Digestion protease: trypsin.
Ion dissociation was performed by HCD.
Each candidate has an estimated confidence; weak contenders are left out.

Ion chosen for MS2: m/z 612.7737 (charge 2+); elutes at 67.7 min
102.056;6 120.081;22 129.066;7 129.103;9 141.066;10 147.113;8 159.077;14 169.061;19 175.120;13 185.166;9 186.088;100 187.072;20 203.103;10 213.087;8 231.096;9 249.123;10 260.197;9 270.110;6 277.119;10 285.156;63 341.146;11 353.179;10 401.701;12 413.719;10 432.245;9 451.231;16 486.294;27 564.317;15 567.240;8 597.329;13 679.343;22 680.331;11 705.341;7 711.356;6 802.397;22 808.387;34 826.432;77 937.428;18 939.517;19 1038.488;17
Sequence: GETEEDIFER
Match confidence: 99%
Molecular formula: C51H77N13O22; Backbone bonds with an ion: 7 of 9; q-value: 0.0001
Identified fragments:
* 175.120 = y1
* 451.231 = y3
* 564.317 = y4
* 679.343 = y5
* 808.387 = y6
* 937.428 = y7
* 1038.488 = y8
* 187.072 = b2
* 169.061 = b2-H2O
* 270.110 = b3-H2O
* 159.077 = a2
* 102.056 = immonium E
* 120.081 = immonium F